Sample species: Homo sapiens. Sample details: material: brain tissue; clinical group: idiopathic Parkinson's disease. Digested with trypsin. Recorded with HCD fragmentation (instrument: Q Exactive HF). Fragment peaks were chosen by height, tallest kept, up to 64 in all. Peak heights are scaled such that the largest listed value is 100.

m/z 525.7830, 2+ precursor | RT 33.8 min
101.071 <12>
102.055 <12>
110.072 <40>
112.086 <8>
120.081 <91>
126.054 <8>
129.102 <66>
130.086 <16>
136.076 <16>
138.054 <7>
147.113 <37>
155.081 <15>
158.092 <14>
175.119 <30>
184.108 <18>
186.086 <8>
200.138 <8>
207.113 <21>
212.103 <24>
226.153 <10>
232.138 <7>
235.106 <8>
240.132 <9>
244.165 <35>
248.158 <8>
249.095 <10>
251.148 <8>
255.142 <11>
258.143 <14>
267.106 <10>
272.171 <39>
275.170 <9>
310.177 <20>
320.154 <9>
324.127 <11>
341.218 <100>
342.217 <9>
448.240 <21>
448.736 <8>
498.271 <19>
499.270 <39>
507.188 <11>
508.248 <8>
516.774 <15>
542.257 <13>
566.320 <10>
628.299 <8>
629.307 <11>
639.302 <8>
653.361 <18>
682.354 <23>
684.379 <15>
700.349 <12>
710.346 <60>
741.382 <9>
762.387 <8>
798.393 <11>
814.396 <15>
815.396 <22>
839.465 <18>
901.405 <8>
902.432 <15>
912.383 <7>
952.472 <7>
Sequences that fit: {"QT[-18.0106]SVSGPAPPK": "probable"}
Modifications: dehydration on T2 | Chemical formula: C46H75N13O15 | Theoretical neutral mass: 1049.5506 Da | Precursor mass error: +0.8 ppm | Taxon: Homo sapiens | Order taken from the database: Q1-T2, S3-V4, S5-G6, P7-A8
Marked peaks:
101.071 <12> "a1"
102.055 <12> "?"
110.072 <40> "?"
112.086 <8> "?"
120.081 <91> "?"
126.054 <8> "?"
129.102 <66> "y1-H2O"
130.086 <16> "y1-NH3"
136.076 <16> "?"
138.054 <7> "?"
147.113 <37> "y1"
155.081 <15> "?"
158.092 <14> "?"
175.119 <30> "?"
184.108 <18> "a2"
186.086 <8> "?"
200.138 <8> "?"
207.113 <21> "?"
212.103 <24> "b2"
226.153 <10> "y2-H2O"
232.138 <7> "?"
235.106 <8> "?"
240.132 <9> "?"
244.165 <35> "y2"
248.158 <8> "?"
249.095 <10> "?"
251.148 <8> "?"
255.142 <11> "?"
258.143 <14> "?"
267.106 <10> "?"
272.171 <39> "?"
275.170 <9> "?"
310.177 <20> "?"
320.154 <9> "?"
324.127 <11> "?"
341.218 <100> "y3"
342.217 <9> "?"
448.240 <21> "?"
448.736 <8> "?"
498.271 <19> "?"
499.270 <39> "?"
507.188 <11> "?"
508.248 <8> "?"
516.774 <15> "prec-H2O^2"
542.257 <13> "b6"
566.320 <10> "?"
628.299 <8> "?"
629.307 <11> "?"
639.302 <8> "?"
653.361 <18> "y7"
682.354 <23> "a8"
684.379 <15> "?"
700.349 <12> "?"
710.346 <60> "b8"
741.382 <9> "?"
762.387 <8> "?"
798.393 <11> "?"
814.396 <15> "?"
815.396 <22> "?"
839.465 <18> "y9"
901.405 <8> "?"
902.432 <15> "?"
912.383 <7> "?"
952.472 <7> "?"